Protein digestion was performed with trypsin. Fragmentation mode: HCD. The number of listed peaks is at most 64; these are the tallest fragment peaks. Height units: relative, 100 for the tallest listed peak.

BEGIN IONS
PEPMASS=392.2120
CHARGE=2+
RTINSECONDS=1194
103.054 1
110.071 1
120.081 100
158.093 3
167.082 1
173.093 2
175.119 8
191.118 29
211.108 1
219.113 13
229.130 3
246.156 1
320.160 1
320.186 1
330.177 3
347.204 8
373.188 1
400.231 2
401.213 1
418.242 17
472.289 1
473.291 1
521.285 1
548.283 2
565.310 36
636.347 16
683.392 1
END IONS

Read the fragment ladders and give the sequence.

The precursor sits at m/z 392.2120 with charge 2+, so the neutral mass is 782.409 Da.

In the y series, reading runs from the C-terminus and begins at water plus a proton (19.018):
y1 175.119: +156.101 = R
y2 246.156: +71.037 = A
y3 347.204: +101.048 = T
y4 418.242: +71.038 = A
y5 565.310: +147.068 = F
y6 636.347: +71.037 = A
Last y -> MH+ (whole peptide): 147.07 = F

Matched to FAFATAR, 782.408 Da calc.

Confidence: 99%
Peak assignments:
ion	m/z
immonium F	120.081
y1-17	158.093
internal AT	173.093
y1	175.119
a2	191.118
b2	219.113
y2-17	229.130
y2	246.156
internal FAT	320.160
y3-17	330.177
y3	347.204
y4-18	400.231
y4-17	401.213
y4	418.242
y5-17	548.283
y5	565.310
y6	636.347